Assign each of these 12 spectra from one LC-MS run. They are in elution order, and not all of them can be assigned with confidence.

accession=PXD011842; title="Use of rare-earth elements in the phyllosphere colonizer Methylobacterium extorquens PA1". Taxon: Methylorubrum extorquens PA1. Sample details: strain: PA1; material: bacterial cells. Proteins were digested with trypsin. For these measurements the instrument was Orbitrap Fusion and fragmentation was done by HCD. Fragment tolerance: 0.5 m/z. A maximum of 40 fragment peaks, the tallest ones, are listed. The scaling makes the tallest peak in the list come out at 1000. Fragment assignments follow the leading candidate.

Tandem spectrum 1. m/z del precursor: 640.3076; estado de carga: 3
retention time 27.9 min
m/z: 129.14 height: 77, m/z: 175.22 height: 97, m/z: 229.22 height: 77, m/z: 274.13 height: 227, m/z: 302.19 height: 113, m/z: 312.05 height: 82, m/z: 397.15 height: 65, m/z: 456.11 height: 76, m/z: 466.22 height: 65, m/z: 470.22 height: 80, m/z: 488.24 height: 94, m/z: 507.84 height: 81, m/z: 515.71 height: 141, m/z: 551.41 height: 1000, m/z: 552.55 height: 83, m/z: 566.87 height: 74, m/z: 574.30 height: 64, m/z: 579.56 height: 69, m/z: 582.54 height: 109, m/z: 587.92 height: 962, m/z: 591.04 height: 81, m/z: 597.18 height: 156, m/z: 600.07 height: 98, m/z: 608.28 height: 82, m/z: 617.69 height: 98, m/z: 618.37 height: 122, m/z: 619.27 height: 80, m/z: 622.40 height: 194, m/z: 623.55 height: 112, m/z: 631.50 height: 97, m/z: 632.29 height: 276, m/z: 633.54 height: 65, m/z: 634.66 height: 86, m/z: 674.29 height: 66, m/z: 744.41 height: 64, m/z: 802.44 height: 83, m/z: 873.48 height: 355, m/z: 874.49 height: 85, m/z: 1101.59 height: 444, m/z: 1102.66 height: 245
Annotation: none made
Candidate sequences: not identified

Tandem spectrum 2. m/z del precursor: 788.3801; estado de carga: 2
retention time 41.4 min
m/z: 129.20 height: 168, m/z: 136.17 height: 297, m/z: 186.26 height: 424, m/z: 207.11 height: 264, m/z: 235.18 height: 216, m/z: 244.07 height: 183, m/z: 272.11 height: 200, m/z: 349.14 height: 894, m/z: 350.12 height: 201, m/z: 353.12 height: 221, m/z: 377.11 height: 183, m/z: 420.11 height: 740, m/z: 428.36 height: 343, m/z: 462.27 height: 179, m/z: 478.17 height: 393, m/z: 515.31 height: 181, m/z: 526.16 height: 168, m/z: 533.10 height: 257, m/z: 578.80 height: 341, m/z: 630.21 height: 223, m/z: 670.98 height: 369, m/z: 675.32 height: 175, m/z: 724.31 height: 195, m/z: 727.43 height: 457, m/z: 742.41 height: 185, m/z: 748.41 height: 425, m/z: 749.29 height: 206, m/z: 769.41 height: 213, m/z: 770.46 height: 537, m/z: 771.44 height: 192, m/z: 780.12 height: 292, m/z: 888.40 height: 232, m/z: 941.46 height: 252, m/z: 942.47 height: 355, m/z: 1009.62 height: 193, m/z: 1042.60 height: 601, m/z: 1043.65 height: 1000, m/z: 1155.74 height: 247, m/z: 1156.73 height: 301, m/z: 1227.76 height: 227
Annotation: none made
Candidate sequences: no confident match

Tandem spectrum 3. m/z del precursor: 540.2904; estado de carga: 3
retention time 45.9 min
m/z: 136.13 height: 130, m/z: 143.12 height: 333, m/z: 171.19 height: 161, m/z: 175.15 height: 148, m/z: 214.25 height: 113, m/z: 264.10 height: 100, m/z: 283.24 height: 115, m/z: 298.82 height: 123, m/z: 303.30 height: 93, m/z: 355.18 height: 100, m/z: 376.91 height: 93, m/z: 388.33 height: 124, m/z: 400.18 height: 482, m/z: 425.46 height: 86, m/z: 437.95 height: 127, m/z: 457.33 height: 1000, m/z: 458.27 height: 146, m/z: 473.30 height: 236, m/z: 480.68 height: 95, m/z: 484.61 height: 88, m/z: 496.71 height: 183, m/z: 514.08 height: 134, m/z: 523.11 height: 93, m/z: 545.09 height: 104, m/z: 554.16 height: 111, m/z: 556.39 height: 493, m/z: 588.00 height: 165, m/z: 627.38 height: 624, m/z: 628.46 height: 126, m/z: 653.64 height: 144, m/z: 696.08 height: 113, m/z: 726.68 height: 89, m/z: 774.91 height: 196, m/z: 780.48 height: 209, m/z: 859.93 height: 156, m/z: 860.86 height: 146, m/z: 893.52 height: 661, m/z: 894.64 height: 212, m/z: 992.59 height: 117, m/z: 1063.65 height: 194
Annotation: none made
Candidate sequences: unknown

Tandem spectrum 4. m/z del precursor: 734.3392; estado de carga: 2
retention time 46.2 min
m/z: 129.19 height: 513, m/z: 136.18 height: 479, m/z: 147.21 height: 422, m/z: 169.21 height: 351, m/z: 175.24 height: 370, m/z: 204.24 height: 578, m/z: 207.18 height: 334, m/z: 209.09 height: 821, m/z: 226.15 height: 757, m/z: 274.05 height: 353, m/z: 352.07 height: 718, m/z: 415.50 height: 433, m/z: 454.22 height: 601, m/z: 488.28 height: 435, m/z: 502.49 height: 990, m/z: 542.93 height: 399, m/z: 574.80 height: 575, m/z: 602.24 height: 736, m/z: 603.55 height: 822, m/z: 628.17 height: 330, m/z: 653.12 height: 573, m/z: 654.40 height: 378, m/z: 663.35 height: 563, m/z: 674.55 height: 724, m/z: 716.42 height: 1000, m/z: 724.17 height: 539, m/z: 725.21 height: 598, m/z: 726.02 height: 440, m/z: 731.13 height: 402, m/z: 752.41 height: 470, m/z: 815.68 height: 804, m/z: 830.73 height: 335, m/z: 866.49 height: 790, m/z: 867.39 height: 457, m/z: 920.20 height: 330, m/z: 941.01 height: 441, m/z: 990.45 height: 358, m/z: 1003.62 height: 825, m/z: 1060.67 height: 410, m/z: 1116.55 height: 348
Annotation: 129.19 y(1)-H2O; 136.18 Imm-Y; 147.21 y(1); 226.15 y(2)-H2O; 725.21 precursor-H2O++
Candidate sequences:
#1 GDDRSSTDVAGYPK (speculative, 25%)

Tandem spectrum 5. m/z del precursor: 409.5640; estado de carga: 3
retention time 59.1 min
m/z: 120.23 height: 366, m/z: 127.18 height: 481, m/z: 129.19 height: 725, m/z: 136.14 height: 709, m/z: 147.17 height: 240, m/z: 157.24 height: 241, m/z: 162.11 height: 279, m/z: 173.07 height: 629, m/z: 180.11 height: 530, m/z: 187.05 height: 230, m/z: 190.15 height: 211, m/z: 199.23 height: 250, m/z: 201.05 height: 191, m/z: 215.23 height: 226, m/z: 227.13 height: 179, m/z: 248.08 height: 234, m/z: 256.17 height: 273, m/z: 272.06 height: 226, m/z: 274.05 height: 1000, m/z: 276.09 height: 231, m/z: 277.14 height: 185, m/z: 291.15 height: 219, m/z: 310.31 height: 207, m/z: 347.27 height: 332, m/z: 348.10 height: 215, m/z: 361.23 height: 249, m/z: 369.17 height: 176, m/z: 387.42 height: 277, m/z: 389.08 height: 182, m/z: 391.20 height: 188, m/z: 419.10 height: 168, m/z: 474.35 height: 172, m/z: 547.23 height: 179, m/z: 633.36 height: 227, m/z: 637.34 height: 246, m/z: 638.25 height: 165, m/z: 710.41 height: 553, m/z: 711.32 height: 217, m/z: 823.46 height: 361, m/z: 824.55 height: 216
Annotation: none made
Candidate sequences: no reliable match

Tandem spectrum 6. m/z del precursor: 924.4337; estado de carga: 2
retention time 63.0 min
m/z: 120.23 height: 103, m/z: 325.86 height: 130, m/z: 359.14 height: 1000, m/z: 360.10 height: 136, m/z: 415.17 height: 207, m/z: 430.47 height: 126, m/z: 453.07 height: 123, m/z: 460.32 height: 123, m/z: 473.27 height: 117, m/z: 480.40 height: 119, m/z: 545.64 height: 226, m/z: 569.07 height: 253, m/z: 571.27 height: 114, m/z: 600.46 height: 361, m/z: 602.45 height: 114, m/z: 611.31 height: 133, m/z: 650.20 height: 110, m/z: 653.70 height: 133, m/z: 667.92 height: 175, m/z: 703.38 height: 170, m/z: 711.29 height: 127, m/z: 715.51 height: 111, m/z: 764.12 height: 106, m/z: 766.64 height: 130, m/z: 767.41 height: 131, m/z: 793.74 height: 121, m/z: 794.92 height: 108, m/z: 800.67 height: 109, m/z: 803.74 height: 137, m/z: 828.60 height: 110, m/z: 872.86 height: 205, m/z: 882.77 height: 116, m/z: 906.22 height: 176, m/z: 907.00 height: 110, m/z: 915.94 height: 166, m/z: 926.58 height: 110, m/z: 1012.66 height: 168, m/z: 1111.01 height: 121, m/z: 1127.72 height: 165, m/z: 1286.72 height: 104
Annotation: none made
Candidate sequences: no confident match

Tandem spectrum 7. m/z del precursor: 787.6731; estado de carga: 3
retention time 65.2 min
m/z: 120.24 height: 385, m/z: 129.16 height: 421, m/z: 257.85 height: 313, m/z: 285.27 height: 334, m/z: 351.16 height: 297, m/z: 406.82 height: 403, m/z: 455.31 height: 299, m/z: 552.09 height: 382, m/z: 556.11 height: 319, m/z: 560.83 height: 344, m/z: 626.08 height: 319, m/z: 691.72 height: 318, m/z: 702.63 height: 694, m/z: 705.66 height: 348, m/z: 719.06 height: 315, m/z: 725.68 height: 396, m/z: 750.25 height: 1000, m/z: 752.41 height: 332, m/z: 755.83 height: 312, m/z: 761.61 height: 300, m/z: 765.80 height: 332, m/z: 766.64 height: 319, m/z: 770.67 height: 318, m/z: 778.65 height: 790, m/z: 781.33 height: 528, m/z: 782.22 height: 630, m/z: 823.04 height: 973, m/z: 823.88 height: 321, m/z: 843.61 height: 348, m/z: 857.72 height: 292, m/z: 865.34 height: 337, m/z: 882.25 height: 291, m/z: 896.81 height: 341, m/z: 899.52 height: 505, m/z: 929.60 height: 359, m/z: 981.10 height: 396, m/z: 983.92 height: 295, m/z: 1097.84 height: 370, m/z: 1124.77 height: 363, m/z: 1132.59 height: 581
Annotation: none made
Candidate sequences: unassigned

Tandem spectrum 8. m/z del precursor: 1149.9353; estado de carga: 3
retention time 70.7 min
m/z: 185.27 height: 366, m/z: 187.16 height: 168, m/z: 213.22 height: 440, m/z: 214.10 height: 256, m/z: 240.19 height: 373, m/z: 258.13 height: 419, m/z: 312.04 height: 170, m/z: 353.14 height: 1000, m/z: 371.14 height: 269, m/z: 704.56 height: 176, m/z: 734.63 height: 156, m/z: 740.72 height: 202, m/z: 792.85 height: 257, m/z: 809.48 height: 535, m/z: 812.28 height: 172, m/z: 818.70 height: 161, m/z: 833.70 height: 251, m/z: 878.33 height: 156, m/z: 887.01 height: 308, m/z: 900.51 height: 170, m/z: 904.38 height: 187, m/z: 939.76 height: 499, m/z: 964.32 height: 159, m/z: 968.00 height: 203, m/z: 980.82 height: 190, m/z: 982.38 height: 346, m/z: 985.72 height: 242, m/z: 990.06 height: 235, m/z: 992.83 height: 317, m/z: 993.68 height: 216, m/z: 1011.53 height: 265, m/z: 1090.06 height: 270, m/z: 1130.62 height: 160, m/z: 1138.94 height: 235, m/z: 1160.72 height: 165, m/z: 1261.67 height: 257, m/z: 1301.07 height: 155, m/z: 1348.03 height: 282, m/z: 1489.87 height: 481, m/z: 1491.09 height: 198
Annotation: none made
Candidate sequences: unidentified

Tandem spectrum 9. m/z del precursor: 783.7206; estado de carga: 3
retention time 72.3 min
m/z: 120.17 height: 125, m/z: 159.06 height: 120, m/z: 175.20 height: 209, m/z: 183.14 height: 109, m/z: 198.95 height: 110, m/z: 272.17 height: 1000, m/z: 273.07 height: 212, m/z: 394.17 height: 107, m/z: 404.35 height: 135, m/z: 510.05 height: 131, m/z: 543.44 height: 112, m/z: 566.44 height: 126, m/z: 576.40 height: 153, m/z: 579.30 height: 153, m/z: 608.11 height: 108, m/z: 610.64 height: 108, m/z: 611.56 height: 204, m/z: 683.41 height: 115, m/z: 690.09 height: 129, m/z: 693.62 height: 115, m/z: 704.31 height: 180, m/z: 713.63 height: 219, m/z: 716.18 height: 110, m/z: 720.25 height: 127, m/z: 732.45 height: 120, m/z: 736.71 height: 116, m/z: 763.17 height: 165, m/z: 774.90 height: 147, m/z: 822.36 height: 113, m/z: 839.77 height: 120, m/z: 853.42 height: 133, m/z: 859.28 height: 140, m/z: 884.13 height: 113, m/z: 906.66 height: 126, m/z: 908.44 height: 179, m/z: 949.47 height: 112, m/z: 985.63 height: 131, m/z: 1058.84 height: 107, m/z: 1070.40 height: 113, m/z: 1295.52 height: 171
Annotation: 120.17 Imm-F; 175.20 y(1); 272.17 b(5)++; 404.35 y(4); 543.44 b(5); 566.44 b(10)++; 683.41 y(12)++; 839.77 y(15)++; 853.42 b(8)-H2O
Candidate sequences:
#1 TIRDGQLSLFC[Carbamidomethyl]PLEAEDAGTR (tentative, 45%)

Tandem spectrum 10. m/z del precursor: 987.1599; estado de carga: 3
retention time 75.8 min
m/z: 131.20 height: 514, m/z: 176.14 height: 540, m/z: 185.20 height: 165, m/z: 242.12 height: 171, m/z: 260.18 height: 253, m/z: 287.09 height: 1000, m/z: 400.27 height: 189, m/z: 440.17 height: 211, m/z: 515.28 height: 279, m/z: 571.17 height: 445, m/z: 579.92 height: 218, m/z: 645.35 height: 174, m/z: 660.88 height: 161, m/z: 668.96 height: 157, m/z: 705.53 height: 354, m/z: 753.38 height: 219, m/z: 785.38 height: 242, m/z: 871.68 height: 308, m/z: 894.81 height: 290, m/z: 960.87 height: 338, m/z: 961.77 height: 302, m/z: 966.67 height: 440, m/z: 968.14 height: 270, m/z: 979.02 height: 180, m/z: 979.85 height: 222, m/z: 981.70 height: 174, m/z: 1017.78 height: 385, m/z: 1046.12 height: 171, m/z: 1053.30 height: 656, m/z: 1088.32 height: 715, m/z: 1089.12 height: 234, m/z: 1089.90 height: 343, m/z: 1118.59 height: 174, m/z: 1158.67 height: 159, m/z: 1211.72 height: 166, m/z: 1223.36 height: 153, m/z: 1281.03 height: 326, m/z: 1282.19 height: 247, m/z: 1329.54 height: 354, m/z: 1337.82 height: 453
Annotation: none made
Candidate sequences: unidentified

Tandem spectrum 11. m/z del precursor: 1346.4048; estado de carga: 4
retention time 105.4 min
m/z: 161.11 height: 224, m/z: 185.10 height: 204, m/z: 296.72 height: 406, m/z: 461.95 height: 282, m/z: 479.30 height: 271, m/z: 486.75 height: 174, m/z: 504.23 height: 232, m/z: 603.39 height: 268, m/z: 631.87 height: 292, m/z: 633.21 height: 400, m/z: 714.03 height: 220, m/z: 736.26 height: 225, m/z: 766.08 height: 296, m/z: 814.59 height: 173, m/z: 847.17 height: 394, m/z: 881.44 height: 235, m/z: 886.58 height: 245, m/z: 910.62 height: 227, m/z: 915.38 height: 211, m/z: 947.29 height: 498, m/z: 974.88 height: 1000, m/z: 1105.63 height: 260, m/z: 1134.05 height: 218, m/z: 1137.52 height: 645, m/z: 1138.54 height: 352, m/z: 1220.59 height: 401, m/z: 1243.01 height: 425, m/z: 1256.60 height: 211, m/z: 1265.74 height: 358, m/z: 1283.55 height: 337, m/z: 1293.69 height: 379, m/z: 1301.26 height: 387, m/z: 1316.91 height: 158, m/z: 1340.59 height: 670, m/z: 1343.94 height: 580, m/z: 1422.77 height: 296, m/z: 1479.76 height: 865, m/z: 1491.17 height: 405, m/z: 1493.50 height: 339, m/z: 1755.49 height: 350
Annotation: none made
Candidate sequences: none found

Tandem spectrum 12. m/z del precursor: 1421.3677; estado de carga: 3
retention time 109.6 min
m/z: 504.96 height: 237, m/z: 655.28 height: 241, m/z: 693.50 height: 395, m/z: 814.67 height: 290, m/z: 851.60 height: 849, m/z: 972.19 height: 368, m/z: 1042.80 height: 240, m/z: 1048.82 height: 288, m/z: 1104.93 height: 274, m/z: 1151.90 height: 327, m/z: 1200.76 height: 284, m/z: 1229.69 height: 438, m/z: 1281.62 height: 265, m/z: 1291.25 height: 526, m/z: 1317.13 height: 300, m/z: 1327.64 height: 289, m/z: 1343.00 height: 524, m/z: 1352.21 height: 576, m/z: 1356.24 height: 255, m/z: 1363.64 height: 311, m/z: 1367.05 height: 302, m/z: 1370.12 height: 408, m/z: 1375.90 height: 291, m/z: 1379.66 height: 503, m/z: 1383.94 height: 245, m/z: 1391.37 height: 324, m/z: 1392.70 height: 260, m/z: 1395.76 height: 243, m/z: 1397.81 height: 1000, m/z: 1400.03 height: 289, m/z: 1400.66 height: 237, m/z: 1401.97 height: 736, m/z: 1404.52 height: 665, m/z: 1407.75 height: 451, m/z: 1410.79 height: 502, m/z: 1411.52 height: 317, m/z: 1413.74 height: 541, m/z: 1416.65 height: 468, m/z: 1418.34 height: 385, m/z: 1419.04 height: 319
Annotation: none made
Candidate sequences: no confident match